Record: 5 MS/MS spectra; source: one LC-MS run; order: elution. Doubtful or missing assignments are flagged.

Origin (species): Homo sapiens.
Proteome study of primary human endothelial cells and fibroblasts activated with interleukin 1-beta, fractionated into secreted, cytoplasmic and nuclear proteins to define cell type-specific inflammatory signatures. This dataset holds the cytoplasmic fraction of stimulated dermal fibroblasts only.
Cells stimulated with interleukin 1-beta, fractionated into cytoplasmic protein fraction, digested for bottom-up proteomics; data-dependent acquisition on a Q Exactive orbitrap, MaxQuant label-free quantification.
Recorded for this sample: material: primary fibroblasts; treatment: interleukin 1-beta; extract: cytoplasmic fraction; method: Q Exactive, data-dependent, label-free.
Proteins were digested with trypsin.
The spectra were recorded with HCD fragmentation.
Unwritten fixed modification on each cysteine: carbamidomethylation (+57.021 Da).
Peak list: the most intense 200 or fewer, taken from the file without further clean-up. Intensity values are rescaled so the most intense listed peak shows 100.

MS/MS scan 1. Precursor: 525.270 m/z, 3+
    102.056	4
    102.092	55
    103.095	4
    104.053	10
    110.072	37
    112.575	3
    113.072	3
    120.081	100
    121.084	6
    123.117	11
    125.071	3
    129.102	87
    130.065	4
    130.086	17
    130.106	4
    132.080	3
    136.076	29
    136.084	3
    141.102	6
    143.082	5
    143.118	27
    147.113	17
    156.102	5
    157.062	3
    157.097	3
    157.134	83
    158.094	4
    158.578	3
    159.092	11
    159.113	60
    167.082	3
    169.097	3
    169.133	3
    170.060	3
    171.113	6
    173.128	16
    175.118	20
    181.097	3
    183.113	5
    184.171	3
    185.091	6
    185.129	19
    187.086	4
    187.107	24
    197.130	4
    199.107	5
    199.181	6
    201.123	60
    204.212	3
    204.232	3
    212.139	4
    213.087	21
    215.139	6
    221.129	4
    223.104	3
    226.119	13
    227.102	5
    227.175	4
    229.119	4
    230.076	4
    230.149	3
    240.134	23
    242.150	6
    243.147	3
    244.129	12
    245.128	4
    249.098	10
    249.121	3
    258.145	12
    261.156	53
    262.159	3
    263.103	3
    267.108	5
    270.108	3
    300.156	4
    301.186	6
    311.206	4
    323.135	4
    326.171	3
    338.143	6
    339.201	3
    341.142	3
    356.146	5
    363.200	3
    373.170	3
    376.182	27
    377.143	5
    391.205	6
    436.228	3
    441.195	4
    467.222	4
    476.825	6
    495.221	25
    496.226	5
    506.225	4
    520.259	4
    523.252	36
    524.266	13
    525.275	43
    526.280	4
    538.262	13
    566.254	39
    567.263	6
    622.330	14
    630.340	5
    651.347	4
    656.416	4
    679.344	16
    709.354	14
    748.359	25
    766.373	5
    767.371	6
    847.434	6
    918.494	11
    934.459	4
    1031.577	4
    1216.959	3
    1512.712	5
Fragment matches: Imm-E = 102.056, Imm-H = 110.072, Imm-F = 120.081, Imm-F iso1 = 121.084, y1-18 = 129.102, y1-17 = 130.086, y1-18 iso1 = 130.106, y1 = 147.113, a2 = 201.123, b2 = 229.119, y2-18 = 243.147, y2-17 = 244.129, y2 = 261.156, y2 iso1 = 262.159, y3 = 376.182, a4 = 467.222, b4 = 495.221, b4 iso1 = 496.226, y4-17 = 506.225, y4 = 523.252, a5 = 538.262, b5 = 566.254, y5 = 622.330, a6 = 651.347, b6 = 679.344, y6 = 709.354, b7-18 = 748.359, b7 = 766.373, b8-18 = 847.434, b9-18 = 934.459
Call: DIEHALSVSVFN(+0.98)NK
P(correct): 85%
PTMs: deamidation on N12; Share of listed intensity explained: 45%; Order not shown by the fragments: D1-I2, E3-H4

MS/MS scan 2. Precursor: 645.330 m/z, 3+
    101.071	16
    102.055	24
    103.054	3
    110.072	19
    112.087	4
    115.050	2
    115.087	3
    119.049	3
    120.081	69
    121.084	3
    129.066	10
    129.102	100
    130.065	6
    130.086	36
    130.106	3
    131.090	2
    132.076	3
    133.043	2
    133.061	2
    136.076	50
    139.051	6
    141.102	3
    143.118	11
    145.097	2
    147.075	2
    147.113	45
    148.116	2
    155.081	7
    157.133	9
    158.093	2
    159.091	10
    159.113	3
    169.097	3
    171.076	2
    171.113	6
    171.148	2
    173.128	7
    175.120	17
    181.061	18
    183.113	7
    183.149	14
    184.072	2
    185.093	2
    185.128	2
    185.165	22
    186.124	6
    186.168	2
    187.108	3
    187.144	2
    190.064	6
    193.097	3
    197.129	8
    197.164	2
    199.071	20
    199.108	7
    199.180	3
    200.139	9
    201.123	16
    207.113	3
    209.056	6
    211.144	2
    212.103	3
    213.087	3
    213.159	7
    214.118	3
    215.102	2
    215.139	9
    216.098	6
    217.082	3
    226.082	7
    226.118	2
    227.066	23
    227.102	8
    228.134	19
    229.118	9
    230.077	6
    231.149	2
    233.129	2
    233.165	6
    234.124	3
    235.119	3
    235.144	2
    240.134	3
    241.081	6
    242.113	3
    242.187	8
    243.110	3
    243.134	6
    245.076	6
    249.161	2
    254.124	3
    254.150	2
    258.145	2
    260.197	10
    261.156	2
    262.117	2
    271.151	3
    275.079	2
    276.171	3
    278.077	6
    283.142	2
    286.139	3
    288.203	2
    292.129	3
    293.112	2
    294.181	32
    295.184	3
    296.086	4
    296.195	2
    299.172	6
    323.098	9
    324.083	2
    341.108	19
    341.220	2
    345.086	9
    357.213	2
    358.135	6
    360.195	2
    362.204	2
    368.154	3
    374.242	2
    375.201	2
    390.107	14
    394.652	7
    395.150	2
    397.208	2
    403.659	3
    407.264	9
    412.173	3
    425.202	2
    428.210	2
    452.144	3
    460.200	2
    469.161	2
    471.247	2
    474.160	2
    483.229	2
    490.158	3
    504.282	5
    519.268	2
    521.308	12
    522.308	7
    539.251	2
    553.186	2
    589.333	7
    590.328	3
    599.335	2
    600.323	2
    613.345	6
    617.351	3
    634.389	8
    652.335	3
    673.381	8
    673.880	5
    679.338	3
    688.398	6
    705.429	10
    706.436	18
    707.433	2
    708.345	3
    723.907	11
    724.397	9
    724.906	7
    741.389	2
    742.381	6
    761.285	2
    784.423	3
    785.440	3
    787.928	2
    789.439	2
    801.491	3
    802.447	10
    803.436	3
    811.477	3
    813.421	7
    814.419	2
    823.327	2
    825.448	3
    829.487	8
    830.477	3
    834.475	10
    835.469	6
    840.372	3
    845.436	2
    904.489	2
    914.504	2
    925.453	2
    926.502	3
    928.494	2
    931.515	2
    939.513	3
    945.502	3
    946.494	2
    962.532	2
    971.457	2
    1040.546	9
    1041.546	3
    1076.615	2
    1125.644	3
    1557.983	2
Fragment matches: Imm-Q = 101.071, a1 = 102.055, Imm-R-17 = 112.087, Imm-F = 120.081, Imm-F iso1 = 121.084, y1-18 = 129.102, y1-17 = 130.086, y1-18 iso1 = 130.106, y1-17 iso1 = 131.090, y1 = 147.113, y1 iso1 = 148.116, a2 = 217.082, b2-18 = 227.066, b2 = 245.076, y4^2+ = 261.156, y2-18 = 276.171, y2 = 294.181, y2 iso1 = 295.184, internal ALN = 299.172, b3-18 = 341.108, internal LNL = 341.220, internal DNQ = 358.135, internal NLF = 375.201, y3 = 407.264, internal EALN = 428.210, y4-17 = 504.282, y4 = 521.308, y4 iso1 = 522.308, y5 = 634.389, y11^2+ = 673.381, y11^2+ iso1 = 673.880, y6-17 = 688.398, y6 = 705.429, y6 iso1 = 706.436, y6 iso2 = 707.433, y12^2+ = 723.907, y13^2+ = 787.928, y7 = 834.475, y8-17 = 945.502, y8 = 962.532, b8 = 971.457
Call: EDNQTNRLQEALNLFK isolated at M+1
P(correct): 85%
PTMs: none; Share of listed intensity explained: 40%; Order not shown by the fragments: E1-D2, N6-L8

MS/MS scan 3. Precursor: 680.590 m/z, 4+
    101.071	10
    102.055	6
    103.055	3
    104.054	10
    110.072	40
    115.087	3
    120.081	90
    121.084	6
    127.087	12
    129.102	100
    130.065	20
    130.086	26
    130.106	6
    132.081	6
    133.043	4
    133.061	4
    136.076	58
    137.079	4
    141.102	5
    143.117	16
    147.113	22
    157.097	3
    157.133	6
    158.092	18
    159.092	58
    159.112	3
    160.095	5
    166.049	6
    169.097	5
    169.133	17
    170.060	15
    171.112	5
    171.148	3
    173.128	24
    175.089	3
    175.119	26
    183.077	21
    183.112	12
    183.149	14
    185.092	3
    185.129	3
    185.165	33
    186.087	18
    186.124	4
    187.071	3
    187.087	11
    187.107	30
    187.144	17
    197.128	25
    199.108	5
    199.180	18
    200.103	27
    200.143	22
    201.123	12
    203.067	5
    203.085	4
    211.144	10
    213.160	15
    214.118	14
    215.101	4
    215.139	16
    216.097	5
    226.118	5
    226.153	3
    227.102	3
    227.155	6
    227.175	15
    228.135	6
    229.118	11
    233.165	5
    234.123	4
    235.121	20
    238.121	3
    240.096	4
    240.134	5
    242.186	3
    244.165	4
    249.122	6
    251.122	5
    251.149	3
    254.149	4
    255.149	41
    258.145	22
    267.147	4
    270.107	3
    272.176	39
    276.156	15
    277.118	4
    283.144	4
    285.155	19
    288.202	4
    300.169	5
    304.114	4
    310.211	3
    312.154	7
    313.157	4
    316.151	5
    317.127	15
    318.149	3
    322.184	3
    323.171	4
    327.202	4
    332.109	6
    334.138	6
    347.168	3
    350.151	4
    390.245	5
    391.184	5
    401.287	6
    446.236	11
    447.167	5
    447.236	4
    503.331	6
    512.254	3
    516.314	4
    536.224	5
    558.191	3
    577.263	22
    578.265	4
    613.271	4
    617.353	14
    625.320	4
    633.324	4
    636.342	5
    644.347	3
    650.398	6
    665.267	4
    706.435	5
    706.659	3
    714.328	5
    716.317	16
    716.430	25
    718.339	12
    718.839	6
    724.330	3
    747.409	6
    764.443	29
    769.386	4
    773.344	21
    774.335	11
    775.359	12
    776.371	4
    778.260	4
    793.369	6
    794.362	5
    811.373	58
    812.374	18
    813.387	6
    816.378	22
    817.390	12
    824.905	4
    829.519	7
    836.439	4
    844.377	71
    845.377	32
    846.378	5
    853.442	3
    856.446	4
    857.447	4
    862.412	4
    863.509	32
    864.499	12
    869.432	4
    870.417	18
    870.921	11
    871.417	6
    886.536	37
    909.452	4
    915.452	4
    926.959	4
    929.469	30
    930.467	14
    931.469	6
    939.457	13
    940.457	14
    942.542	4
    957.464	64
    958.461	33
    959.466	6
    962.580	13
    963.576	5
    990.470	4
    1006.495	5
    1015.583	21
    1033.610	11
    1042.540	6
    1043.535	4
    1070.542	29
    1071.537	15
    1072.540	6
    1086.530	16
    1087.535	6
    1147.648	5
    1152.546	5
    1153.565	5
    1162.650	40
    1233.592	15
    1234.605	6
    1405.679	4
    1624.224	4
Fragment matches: Imm-E = 102.055, Imm-M = 104.054, Imm-H = 110.072, Imm-F = 120.081, Imm-F iso1 = 121.084, y1-18 = 129.102, y1-17 = 130.086, y1-18 iso1 = 130.106, y1 = 147.113, Imm-W = 159.092, Imm-W iso1 = 160.095, y3-18^2+ = 187.087, a2 = 187.107, b2 = 215.101, y2-18 = 258.145, y2 = 276.156, internal VNA = 285.155, a3 = 316.151, internal NAM = 317.127, internal LVN = 327.202, b6-17^2+ = 350.151, y3 = 391.184, internal PHWD = 536.224, y4 = 577.263, y4 iso1 = 578.265, b12-18^2+ = 633.324, internal PHWDE = 665.267, y5 = 714.328, b6 = 716.317, y11^2+ = 718.339, y11^2+ iso1 = 718.839, b7 = 773.344, y12^2+ = 775.359, y6-18 = 793.369, y6-17 = 794.362, y6 = 811.373, y6 iso1 = 812.374, y13-17^2+ = 816.378, y13^2+ = 824.905, b8 = 844.377, b8 iso1 = 845.377, b8 iso2 = 846.378, y15-17^2+ = 929.469, y7 = 939.457, y7 iso1 = 940.457, b9 = 957.464, b9 iso1 = 958.461, b9 iso2 = 959.466, b10 = 1070.542, b10 iso1 = 1071.537, b10 iso2 = 1072.540, y8 = 1086.530, y8 iso1 = 1087.535, y9 = 1233.592, y9 iso1 = 1234.605
Call: DVERTDGALLVNAMFFKPHWDEK isolated at M+1
P(correct): 90%
PTMs: none; Share of listed intensity explained: 44%; Order not shown by the fragments: D1-V2, E3-D6, A13-M14
Likely interfering peptide: WLSDECTNAVVNFLSRK [z=3] - b2 = 300.169, y3 = 390.245, y4 = 503.331, y5 = 650.398, y6 = 764.443, y7 = 863.509, y8 = 962.580, y9 = 1033.610, y10 = 1147.648

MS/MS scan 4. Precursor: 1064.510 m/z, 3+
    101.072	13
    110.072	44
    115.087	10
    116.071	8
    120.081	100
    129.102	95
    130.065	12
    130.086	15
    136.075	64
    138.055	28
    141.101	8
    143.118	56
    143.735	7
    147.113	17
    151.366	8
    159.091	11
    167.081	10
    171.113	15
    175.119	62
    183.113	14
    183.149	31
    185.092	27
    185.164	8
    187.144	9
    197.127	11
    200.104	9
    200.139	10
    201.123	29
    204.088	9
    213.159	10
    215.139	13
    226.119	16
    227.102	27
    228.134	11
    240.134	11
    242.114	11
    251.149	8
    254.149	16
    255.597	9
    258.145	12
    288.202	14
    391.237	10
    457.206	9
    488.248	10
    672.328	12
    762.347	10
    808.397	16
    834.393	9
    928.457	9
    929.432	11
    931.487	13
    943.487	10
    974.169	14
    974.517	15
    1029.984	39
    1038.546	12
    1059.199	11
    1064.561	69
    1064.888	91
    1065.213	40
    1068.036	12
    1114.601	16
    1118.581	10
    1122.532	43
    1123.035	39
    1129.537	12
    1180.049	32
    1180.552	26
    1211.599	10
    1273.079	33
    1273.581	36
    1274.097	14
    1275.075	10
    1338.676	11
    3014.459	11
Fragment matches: Imm-H = 110.072, Imm-F = 120.081, Imm-W = 159.091, y1 = 175.119, a2 = 187.144, b2-18 = 197.127, b2 = 215.139, b3-18 = 254.149, y2 = 288.202, y5 = 672.328, y8 = 929.432, y20^2+ = 1122.532, y20^2+ iso1 = 1123.035, y21^2+ = 1180.049, y21^2+ iso1 = 1180.552, y22^2+ = 1273.079, y22^2+ iso1 = 1273.581
Call: LTGFN(+0.98)IWDSVLSNEEIRETGGAESCHIR
P(correct): 55%
Also possible: LTGFNIWDSVLSNEEIRETGGAESCHIR isolated at M+1 [35%]
A deamidated peptide is hard to tell from a heavier isotope of the unmodified one.

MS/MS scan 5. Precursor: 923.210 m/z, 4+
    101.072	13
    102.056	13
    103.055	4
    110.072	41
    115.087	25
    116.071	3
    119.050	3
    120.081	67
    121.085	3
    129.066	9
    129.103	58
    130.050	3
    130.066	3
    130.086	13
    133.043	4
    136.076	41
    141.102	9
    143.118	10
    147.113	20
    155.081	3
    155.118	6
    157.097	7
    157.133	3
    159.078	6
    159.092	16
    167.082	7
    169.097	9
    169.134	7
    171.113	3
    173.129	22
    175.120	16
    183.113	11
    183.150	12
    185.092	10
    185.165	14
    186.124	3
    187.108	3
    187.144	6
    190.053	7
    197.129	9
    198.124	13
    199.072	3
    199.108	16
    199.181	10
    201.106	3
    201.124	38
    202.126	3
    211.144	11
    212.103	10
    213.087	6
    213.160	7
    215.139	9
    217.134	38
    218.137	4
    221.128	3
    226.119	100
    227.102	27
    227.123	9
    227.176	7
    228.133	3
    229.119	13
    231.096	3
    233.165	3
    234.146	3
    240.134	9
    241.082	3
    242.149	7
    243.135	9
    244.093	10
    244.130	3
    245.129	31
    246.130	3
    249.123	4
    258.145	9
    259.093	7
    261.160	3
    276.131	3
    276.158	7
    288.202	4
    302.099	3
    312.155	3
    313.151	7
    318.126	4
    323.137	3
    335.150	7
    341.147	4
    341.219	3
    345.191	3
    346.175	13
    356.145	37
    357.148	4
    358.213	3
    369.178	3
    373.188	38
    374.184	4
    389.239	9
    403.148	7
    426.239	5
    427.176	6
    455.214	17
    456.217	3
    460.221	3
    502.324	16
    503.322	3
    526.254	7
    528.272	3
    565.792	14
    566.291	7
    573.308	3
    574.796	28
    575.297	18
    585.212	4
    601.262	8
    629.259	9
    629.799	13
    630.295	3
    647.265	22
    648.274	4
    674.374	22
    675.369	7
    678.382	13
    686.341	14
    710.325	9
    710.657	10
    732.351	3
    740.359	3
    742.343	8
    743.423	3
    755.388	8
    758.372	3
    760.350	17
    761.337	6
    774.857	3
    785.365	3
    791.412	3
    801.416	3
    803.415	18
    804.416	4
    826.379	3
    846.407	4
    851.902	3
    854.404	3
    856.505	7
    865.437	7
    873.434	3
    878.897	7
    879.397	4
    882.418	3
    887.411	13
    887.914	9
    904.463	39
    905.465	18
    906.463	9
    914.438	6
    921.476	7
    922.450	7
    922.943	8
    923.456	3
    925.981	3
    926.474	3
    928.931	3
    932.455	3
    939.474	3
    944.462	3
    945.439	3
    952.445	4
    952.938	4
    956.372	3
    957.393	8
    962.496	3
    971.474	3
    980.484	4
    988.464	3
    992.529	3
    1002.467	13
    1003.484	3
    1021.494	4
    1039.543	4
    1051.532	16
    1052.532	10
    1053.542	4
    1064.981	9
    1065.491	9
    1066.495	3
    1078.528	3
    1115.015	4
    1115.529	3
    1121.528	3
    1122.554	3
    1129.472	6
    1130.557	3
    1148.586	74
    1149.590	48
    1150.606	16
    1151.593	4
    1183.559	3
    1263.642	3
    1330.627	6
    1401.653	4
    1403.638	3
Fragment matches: Imm-Q = 101.072, Imm-E = 102.056, Imm-H = 110.072, Imm-F = 120.081, Imm-F iso1 = 121.085, y1-18 = 129.103, y1-17 = 130.086, y1 = 147.113, a2 = 173.129, b2-18 = 183.113, b2 = 201.124, b2 iso1 = 202.126, y2-18 = 258.145, y2 = 276.158, internal EGD = 302.099, internal SPQ = 313.151, internal PNE-18 = 323.137, internal PNE = 341.147, internal PFT = 346.175, internal PEE = 356.145, internal PEE iso1 = 357.148, internal LPF = 358.213, internal PQF = 373.188, y3 = 389.239, internal TEGD = 403.148, b4 = 426.239, internal PEEV = 455.214, internal PEEV iso1 = 456.217, internal SPQF = 460.221, y4 = 502.324, y4 iso1 = 503.322, y10-18^2+ = 565.792, y10-18^2+ iso1 = 566.291, b5 = 573.308, y10^2+ = 574.796, y10^2+ iso1 = 575.297, internal PNEED = 585.212, internal PFTEGD = 647.265, internal PFTEGD iso1 = 648.274, y6 = 674.374, y7 = 803.415, y7 iso1 = 804.416, y8 = 904.463, y8 iso1 = 905.465, y8 iso2 = 906.463, y9 = 1051.532, y9 iso1 = 1052.532, y9 iso2 = 1053.542, y10 = 1148.586, y10 iso1 = 1149.590
Call: LSPQFPNEEDSFHKFVAPEEVLPFTEGDILEK isolated at M+1
P(correct): 85%
PTMs: none; Share of listed intensity explained: 44%; Order not shown by the fragments: L1-S2, P3-Q4, P6-L22, G27-D28